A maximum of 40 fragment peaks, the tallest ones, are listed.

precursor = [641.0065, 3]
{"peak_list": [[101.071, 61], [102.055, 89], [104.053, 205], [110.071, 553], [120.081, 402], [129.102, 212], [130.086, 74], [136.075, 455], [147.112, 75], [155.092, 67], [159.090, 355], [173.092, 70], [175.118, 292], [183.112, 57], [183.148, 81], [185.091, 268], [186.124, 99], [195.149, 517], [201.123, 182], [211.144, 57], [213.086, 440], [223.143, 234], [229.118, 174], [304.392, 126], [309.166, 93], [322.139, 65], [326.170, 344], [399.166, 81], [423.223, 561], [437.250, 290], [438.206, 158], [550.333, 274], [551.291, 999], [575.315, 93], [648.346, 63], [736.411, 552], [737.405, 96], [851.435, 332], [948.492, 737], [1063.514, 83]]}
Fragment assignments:
ion	m/z
E immonium	102.055
H immonium	110.071
Y immonium	136.075
W immonium	159.090
y(1)	175.118
internal LP-CO	183.148
internal DP-CO	185.091
internal LD-CO	201.123
internal LP	211.144
internal DP	213.086
internal LD	229.118
b(2)	309.166
internal PLD	326.170
internal PDW	399.166
internal PPLD	423.223
y(3)	437.250
b(3)	438.206
y(4)	550.333
b(4)	551.291
b(5)	648.346
y(5)	736.411
y(6)	851.435
y(7)	948.492
y(8)	1063.514
Top candidate: (+43.01)-HKELPPLDPDWLYVR
Estimated confidence: 45%
Alternative assignments: HK(+43.01)ELPPLDPDWLYVR (40%)

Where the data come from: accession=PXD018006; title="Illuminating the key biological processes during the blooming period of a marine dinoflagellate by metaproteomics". Sample origin: Prorocentrum donghaiense. Sample details: material: cells (field phytoplankton); setting: coastal sea, dinoflagellate bloom area; extract: tryptic peptides, high-pH reversed-phase fraction. Enzymatic digestion was performed using trypsin. Precursors were fragmented using HCD; instrument: Q Exactive HF.